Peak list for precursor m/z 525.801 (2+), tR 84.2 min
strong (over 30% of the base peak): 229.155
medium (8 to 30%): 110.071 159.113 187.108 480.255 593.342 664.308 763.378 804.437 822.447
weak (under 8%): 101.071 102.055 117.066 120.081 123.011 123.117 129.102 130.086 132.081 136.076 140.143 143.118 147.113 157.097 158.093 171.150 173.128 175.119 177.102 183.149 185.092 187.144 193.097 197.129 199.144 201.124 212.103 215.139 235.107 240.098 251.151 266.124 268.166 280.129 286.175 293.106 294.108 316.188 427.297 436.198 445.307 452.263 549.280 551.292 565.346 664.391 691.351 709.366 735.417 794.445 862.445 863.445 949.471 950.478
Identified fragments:
y2+ +PL 229.155
y3+ +S 316.188
b2+ +LT 215.139
b4+ +QH 480.255
b5+ +L 593.342
b7+ +AA 735.417
b8+ +S 822.447
b2-H2O+ 197.129
b8-H2O+ 804.437
a2+ 187.144
a4+ 452.263
a5+ 565.346
int SP-CO 157.097
int SP 185.092
int HL 251.151
int QH 266.124
Imm-Q 101.071
Imm-H 110.071
Candidate: LTQHLAASPL (secure, 98%)
Theoretical neutral mass: 1049.5869 Da
Intensity explained: 53%
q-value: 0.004
Protein match: Steryl-sulfatase (STS, P08842)
Measured neutral mass: 1049.587 Da
Order taken from the database: L1-T2, Q3-H4, P9-L10

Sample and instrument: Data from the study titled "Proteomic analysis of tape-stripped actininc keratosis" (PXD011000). Organism of origin: Homo sapiens. The sample: material: skin stratum corneum (tape strip); clinical group: normal skin. enzyme=trypsin. MS instrument: Q Exactive | fragmentation: HCD.